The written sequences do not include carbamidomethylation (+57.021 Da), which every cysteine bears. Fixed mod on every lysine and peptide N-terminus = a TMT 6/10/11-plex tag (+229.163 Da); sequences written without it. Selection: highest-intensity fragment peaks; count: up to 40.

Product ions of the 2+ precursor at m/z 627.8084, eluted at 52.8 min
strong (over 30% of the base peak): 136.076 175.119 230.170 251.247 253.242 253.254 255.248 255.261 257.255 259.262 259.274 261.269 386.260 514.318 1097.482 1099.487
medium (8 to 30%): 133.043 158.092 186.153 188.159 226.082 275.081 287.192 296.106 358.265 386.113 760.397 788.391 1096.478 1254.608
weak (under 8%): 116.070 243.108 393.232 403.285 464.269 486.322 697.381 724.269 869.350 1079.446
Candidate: GVQNCYER
Probability correct: 0.98
PTMs: only the fixed ones
Formula: C49[13C]4H84N15[15N]O17S
Theoretical neutral mass: 1253.6026 Da
Mass error: -0.2 ppm
Bonds covered: 5 of 7
Measured neutral mass: 1253.602 Da
Order not fixed by the main ion series: N4-C5, Y6-E7
Labelled peaks:
175.119 → y1
869.350 → y6
287.192 → b1
386.260 → b2
514.318 → b3
788.391 → b5
158.092 → y1-NH3
724.269 → y5-NH3
358.265 → a2
486.322 → a3
760.397 → a5
1254.608 → p
133.043 → imm C(cam)
136.076 → imm Y
230.170 → tag ion

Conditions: Organism(s): Mytilus galloprovincialis. enzyme=trypsin. What were the spectra measured on? LTQ Orbitrap Elite.